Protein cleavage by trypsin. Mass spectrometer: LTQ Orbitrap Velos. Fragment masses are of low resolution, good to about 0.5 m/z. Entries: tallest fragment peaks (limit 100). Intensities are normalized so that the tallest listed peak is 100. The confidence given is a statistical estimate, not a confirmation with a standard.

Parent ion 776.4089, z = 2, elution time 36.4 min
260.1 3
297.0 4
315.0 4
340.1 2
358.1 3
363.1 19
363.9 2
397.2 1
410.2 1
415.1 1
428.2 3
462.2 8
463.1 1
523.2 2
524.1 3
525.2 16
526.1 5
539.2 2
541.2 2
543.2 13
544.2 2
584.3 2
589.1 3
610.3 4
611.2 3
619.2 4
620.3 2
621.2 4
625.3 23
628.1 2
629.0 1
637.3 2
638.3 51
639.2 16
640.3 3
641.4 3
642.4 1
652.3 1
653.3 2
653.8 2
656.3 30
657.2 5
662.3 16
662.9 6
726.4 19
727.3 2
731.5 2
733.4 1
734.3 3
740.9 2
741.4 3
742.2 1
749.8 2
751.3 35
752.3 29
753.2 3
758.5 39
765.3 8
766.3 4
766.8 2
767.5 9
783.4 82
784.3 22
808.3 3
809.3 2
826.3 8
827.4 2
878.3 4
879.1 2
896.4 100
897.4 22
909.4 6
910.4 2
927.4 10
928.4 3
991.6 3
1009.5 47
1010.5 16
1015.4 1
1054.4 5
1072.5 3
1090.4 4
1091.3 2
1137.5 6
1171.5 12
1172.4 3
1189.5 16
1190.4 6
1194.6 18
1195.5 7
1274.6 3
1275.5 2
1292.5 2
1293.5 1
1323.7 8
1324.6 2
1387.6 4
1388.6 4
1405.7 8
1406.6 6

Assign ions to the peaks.
y2 +IK = 260.1; y3 +C = 363.1; y4 +V = 462.2; y5 +Y = 625.3; y6 +T = 726.4; y7 +G = 783.4; y8 +L = 896.4; y9 +I = 1009.5; y10 +Q = 1137.5; y11 +G = 1194.6; y12 +E = 1323.7; y12(2+) = 662.3; b3 +EVE = 358.1; b4 +G = 415.1; b5 +Q = 543.2; b6 +I = 656.3; b8 +LG = 826.3; b9 +T = 927.4; b10 +Y = 1090.4; b11 +V = 1189.5; b12 +C = 1292.5; y7-18 = 765.3; y9-18 = 991.6; b3-18 = 340.1; b5-18 = 525.2; b6-18 = 638.3; b7-18 = 751.3; b8-18 = 808.3; b9-18 = 909.4; b10-18 = 1072.5; b11-18 = 1171.5; b12-18 = 1274.6; b13-18 = 1387.6; precursor-18(2+) = 767.5; y4 13C = 463.1; b5 13C = 544.2; b6 13C = 657.2; y6 13C = 727.3; y7 13C = 784.3; b8 13C = 827.4; y8 13C = 897.4; b9 13C = 928.4; y9 13C = 1010.5; b10 13C = 1091.3; b11-18 13C = 1172.4; b11 13C = 1190.4; y11 13C = 1195.5; b12 13C = 1293.5; y12 13C = 1324.6

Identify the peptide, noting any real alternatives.
1) EVEGQILGTYVCIK - almost certain, 99%

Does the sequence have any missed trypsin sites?
No site was missed.

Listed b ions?
b3, b4, b5, b6, b8, b9, b10, b11 and b12.